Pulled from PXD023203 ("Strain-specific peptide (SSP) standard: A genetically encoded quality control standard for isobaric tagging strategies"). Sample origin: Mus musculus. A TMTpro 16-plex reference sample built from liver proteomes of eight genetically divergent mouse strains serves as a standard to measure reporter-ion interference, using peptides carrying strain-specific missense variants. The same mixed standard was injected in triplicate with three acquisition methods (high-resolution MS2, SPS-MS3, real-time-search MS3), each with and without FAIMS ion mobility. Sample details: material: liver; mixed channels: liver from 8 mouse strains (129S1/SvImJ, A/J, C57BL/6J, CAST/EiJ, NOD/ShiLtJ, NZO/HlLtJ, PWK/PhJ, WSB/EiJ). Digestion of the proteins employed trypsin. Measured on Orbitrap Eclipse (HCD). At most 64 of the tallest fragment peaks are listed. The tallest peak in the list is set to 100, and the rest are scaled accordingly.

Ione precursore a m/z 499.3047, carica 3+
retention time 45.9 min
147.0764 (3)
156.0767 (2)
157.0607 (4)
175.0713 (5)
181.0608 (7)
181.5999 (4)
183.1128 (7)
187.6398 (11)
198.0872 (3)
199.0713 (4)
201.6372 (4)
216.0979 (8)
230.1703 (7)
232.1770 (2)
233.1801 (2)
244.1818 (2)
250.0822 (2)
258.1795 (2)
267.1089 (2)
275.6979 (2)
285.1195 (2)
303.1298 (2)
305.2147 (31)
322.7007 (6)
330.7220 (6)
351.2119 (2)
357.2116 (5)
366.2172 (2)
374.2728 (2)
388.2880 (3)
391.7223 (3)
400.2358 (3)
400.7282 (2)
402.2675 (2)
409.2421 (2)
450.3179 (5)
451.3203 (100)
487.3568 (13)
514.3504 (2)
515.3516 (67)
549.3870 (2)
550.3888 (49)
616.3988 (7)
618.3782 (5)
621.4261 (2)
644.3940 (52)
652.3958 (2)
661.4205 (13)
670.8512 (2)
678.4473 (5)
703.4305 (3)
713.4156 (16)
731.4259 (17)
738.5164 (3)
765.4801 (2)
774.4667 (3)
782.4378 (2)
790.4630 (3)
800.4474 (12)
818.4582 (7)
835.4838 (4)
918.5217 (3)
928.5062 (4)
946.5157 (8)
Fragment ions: 451.3203 [y1 +K(+304.21)], 550.3888 [y2 +V], 275.6979 [y2^2], 678.4473 [y3 +Q], 765.4801 [y4 +S], 402.2675 [b1 +(+304.21)-P], 515.3516 [b2 +L], 644.3940 [b3 +E], 731.4259 [b4 +S], 818.4582 [b5 +S], 946.5157 [b6 +Q], 661.4205 [y3-NH3], 835.4838 [y5-NH3], 713.4156 [b4-H2O], 800.4474 [b5-H2O], 928.5062 [b6-H2O], 374.2728 [a1], 487.3568 [a2], 616.3988 [a3], 703.4305 [a4], 790.4630 [a5], 918.5217 [a6], 147.0764 [internal SS-CO], 157.0607 [internal SS-H2O], 175.0713 [internal SS], 198.0872 [internal SQ-H2O], 216.0979 [internal SQ], 285.1195 [internal SSQ-H2O], 303.1298 [internal SSQ], 305.2147 [cleaved tag]
Candidate peptides:
#1 (+304.21)-PLESSQVK(+304.21) (confidence 0.99)
Elemental formula: C54[13C]14H116N12[15N]4O20; Monoisotopic mass: 1494.8903 Da; Backbone bonds with an ion: 7 of 7; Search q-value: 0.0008; Protein match: TFG protein (Tfg, Q9Z1A1); Observed mass: 1494.892 Da; Order not shown by the fragments: none